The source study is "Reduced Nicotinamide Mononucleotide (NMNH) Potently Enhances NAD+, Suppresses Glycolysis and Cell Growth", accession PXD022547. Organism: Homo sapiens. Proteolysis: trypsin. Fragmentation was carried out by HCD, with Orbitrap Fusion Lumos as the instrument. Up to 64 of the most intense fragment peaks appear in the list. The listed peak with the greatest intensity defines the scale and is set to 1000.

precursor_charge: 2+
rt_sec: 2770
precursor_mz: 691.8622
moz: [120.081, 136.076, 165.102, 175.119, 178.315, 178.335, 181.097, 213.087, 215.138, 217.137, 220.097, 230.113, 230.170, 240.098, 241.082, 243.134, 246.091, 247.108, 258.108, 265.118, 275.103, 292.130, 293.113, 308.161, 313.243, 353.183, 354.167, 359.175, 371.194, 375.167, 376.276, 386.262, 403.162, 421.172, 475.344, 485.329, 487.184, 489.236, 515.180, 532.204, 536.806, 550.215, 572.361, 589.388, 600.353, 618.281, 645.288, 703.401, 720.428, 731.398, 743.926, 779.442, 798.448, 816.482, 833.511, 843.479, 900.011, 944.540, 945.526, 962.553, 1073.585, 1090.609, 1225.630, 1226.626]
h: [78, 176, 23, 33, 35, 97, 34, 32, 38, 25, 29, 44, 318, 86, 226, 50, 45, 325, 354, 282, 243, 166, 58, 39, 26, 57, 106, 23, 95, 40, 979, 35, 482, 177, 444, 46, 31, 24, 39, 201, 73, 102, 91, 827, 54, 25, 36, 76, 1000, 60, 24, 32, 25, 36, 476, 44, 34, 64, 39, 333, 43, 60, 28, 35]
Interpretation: [Acetyl]-MTQELSFQK[TMT6plex] (probable)
Mods: acetylation on the N-terminus and a TMT 6/10/11-plex tag on K9
Elemental formula: C58[13C]4H100N13[15N]O19S
Theoretical neutral mass: 1381.7114 Da
Precursor mass error: -1.2 ppm
Explained intensity: 45%
Source protein: Putative protein ARB2BP (ARB2BP, A6NC97)
Position in protein: 1-9
Protein's organism: Homo sapiens
Observed mass: 1381.710 Da
Marked peaks:
  376.28 y(1)
  275.10 b(2)
  403.16 b(3)
  532.20 b(4)
  645.29 b(5)
  833.51 y(5)-H2O
  962.55 y(6)-H2O
  1090.61 y(7)-H2O
  515.18 b(4)-NH3
  247.11 a(2)
  375.17 a(3)
  215.14 internal EL-CO
  230.11 internal TQ
  240.10 internal QE-H2O
  243.13 internal EL
  258.11 internal QE
  120.08 immonium F
  230.17 cleaved tag